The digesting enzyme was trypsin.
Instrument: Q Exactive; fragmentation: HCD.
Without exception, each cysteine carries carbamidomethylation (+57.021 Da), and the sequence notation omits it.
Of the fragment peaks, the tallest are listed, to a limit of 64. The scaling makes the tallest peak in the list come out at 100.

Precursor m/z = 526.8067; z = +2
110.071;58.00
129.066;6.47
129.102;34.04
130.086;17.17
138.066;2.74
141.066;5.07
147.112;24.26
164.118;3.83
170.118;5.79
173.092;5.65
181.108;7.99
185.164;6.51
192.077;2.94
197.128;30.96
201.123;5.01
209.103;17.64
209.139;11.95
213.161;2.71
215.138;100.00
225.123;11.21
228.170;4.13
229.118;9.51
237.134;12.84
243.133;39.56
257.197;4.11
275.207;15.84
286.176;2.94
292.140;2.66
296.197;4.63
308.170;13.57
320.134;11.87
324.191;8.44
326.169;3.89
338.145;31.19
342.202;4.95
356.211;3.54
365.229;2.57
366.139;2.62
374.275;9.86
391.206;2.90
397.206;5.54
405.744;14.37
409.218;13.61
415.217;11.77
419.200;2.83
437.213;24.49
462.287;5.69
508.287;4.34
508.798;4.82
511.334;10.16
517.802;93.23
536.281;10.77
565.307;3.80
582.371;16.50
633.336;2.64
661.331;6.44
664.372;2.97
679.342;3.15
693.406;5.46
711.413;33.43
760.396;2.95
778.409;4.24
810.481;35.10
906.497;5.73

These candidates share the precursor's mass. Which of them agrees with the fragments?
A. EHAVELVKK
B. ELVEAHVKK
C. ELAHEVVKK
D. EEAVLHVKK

B
Matching the b and y ions to the spectrum gives 9 for A, 15 for B, 10 for C and 8 for D.

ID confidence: near certain, 99%
Fragment annotation: y1 (147.112); y2 (275.207); y3 (374.275); y4 (511.334); y5 (582.371); y6 (711.413); y6^2+ (356.211); y7 (810.481); y7^2+ (405.744); y8^2+ (462.287); b2 (243.133); b3 (342.202); b6 (679.342); b7 (778.409); b8 (906.497); y1-H2O (129.102); y1-NH3 (130.086); y2-H2O (257.197); y6-H2O (693.406); b2-H2O (225.123); b3-H2O (324.191); b6-H2O (661.331); b7-H2O (760.396); a2 (215.138); precursor-H2O^2+ (517.802); int. AH-CO (181.108); int. LV-CO (185.164); int. VE-CO (201.123); int. AH (209.103); int. HV-CO (209.139); int. LV (213.161); int. VK (228.170); int. VE (229.118); int. HV (237.134); int. AHV (308.170); int. EAH-H2O (320.134); int. EAH (338.145); int. HVK (365.229); int. VEAH (437.213); imm. H (110.071)